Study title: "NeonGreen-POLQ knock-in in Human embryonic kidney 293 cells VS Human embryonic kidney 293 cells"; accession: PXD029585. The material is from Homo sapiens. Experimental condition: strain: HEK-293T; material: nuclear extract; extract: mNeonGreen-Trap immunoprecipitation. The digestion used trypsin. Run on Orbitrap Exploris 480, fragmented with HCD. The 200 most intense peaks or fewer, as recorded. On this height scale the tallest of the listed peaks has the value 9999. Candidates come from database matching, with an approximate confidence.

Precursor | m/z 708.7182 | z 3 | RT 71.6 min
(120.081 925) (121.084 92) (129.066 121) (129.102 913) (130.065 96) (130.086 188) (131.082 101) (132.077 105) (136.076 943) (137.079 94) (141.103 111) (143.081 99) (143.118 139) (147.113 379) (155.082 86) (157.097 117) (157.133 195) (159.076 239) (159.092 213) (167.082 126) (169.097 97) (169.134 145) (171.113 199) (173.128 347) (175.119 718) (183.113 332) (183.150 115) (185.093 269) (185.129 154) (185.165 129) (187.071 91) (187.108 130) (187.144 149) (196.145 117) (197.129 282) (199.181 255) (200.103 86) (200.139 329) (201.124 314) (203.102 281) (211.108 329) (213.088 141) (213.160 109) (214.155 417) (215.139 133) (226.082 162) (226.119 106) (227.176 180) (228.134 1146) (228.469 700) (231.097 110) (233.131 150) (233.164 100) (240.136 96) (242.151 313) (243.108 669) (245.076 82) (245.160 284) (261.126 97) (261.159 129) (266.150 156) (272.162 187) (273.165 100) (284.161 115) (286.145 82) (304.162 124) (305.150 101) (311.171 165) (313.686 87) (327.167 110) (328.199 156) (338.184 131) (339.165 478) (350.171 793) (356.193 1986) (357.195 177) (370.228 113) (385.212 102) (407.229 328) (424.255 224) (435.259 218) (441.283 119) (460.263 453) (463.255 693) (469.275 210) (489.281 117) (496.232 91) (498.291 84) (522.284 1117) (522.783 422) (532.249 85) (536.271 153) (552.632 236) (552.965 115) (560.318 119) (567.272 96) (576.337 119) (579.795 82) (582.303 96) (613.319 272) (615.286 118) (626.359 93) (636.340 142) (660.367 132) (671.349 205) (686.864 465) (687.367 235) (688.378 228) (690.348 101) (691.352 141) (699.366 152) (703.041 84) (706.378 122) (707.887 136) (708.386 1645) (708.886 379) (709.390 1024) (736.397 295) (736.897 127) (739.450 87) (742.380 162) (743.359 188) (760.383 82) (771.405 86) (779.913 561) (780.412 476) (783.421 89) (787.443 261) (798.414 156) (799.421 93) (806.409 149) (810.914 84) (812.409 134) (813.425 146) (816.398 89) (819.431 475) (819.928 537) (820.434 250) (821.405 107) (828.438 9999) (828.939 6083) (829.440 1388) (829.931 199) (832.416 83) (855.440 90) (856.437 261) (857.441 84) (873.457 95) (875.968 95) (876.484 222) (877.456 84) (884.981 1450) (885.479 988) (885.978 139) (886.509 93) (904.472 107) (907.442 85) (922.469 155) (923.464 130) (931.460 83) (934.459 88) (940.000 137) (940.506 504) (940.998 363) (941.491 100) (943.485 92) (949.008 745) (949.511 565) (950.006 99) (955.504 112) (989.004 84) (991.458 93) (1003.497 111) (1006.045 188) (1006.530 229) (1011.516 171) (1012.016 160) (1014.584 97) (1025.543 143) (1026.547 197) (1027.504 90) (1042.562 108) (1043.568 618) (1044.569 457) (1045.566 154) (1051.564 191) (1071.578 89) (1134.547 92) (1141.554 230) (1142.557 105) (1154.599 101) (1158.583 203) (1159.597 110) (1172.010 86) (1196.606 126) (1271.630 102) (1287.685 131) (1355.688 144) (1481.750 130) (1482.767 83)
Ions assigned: y1 175.119; y2 304.162; y3 460.263; y7 873.457; y9 1043.568; y9^2+ 522.284; y10 1158.583; y10^2+ 579.795; y11^2+ 636.340; y12^2+ 686.864; y13^2+ 736.397; y14^2+ 779.913; y15^2+ 828.438; y16^2+ 884.981; y17^2+ 949.008; b2 228.134; b3 356.193; b4 469.275; y5-NH3 615.286; y7-H2O 855.440; y8-NH3 955.504; y9-H2O 1025.543; y10-NH3 1141.554; y12-NH3 1355.688; y14-NH3^2+ 771.405; y15-H2O^2+ 819.431; y15-NH3^2+ 819.928; y16-H2O^2+ 875.968; y17-H2O^2+ 940.000; y17-NH3^2+ 940.506; b2-NH3 211.108; b3-H2O 338.184; b3-NH3 339.165; a2 200.139; a3 328.199; a4 441.283; precursor-NH3^3+ 703.041; internal AV-CO 143.118; internal PS-CO 157.097; internal DA-CO 159.076; internal PS-H2O 167.082; internal SV-H2O 169.097; internal AV 171.113; internal VT-CO 173.128; internal VT-H2O 183.113; internal PS 185.093; internal VL-CO 185.165; internal DA 187.071; internal SV 187.108; internal TL-CO 187.144; internal TL-H2O 197.129; internal VT 201.124; internal VL 213.160; internal QL-CO 214.155; internal TL 215.139; internal QL 242.151; internal NQ 243.108; internal PSV-H2O 266.150; internal PSV 284.161; internal PSVTL 498.291; internal PSVTLD 613.319; b3 iso1 357.195; y9^2+ iso1 522.783; y12^2+ iso1 687.367; y13^2+ iso1 736.897; y14^2+ iso1 780.412; y15-NH3^2+ iso1 820.434; y15^2+ iso1 828.939; y15^2+ iso2 829.440; y16^2+ iso1 885.479; y16^2+ iso2 885.978; y17^2+ iso1 949.511; y17^2+ iso2 950.006; y9 iso1 1044.569; y9 iso2 1045.566; y10-NH3 iso1 1142.557
Hits:
* LNQLPSVTLDAVLQGDRER: high, 99%
Calculated mass: 2123.1335 Da; Precursor mass error: -0.3 ppm; Cleavages seen: 13 of 18; From protein: Histone-lysine N-methyltransferase, H3 lysine-36 specific (NSD1, Q96L73)